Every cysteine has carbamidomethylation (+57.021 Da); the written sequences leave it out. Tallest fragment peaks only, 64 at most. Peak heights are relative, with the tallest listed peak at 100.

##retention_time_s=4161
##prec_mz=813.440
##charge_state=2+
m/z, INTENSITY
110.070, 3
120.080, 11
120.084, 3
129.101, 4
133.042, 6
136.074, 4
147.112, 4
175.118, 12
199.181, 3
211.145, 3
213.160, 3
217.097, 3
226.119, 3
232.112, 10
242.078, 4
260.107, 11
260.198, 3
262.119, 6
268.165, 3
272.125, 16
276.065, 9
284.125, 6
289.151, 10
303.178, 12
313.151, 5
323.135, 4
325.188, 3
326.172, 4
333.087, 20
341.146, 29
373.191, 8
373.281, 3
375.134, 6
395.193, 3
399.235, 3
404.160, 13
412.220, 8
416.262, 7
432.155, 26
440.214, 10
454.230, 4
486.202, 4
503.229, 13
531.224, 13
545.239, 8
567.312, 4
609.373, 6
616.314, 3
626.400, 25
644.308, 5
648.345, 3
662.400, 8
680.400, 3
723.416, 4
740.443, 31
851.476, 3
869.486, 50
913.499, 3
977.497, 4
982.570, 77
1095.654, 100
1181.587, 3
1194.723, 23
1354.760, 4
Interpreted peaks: 175.12: y1, 303.18: y2, 416.26: y3, 626.40: y5, 740.44: y6, 869.49: y7, 982.57: y8, 1095.65: y9, 1194.72: y10, 1354.76: y11, 272.13: b3, 432.16: b4, 531.22: b5, 644.31: b6, 399.24: y3-NH3, 609.37: y5-NH3, 723.42: y6-NH3, 851.48: y7-H2O, 129.10: a2, 404.16: a4, 503.23: a5, 616.31: a6, 211.15: internal-PL, 213.16: internal-VI, 232.11: internal-CV-CO, 260.11: internal-CV, 276.07: internal-DC, 323.14: internal-ENP-H2O, 325.19: internal-NPL, 333.09: internal-GDC, 341.15: internal-ENP, 373.19: internal-CVI, 375.13: internal-DCV, 454.23: internal-IENP, 133.04: imm. C(cam)
Match: VGDCVIIENPLIQR [0.99]
Theoretical neutral mass: 1624.8607 Da
Bonds covered: 10 of 13
Source protein: Meiosis-specific with OB domain-containing protein (MEIOB, Q8N635)
Protein positions: 83-96
Protein's organism: Homo sapiens
Order not fixed by the main ion series: V1-D3, P10-L11

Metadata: The sample was sourced from Homo sapiens. Proteins were cut into peptides with trypsin. The experiment used HCD for fragmentation.